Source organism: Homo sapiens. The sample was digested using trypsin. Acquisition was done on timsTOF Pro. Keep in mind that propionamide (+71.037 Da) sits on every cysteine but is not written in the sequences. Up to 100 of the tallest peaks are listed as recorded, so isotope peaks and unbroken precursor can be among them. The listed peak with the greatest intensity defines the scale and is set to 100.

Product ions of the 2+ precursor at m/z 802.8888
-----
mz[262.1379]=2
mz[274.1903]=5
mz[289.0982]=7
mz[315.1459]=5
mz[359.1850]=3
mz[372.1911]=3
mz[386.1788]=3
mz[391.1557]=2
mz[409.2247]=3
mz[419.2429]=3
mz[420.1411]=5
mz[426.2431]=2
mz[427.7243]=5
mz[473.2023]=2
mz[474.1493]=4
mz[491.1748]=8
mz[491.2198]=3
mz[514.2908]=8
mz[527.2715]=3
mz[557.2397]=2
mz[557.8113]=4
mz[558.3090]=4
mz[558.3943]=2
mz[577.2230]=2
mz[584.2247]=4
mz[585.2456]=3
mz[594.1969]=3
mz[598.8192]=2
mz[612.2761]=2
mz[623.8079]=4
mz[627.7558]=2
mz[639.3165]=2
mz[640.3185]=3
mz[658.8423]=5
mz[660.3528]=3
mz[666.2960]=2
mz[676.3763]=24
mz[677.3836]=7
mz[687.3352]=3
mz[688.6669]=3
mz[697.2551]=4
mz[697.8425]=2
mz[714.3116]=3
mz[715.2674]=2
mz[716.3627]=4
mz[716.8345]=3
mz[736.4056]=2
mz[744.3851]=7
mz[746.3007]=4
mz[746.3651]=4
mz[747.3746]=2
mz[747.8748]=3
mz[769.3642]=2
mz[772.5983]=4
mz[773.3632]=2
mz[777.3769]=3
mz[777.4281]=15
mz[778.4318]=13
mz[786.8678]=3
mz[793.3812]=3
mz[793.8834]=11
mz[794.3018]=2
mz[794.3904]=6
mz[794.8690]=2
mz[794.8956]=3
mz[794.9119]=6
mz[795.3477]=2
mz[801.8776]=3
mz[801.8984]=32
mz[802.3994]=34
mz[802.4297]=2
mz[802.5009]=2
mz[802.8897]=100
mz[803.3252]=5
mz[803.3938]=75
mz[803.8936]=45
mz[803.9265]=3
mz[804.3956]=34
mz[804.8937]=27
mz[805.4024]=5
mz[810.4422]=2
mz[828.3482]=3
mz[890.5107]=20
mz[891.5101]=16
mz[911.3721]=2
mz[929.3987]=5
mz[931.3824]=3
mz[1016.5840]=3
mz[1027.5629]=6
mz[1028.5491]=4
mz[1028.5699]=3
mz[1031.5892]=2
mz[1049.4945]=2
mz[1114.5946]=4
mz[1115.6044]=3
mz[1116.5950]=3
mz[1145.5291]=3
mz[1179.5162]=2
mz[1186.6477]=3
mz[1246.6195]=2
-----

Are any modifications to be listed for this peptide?
No.

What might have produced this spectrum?
NCMASHLTPAVYAR (99%)

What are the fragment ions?
289.0982: b2
409.2247: y3
420.1411: b3
474.1493: b4-17
491.1748: b4
514.2908: y9^2
557.8113: y10^2
558.3090: y10^2 isotope
658.8423: y12^2
676.3763: y6
677.3836: y6 isotope
697.2551: b6-18
715.2674: b6
777.4281: y7
778.4318: y7 isotope
793.8834: p-18^2
794.3904: p-18^2 isotope
794.8956: p-18^2 2nd isotope
802.8897: p^2
803.3938: p^2 isotope
803.8936: p^2 2nd isotope
804.3956: p^2 3rd isotope
828.3482: b7
890.5107: y8
891.5101: y8 isotope
911.3721: b8-18
929.3987: b8
1027.5629: y9
1028.5699: y9 isotope
1114.5946: y10
1115.6044: y10 isotope
1179.5162: b11-17

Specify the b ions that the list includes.
b2, b3, b4, b6, b7 and b8.

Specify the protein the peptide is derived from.
Creatine kinase U-type, mitochondrial (CKMT1A, P12532), residues 61 to 74.

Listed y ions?
y3, y6, y7, y8, y9, y10 and y12.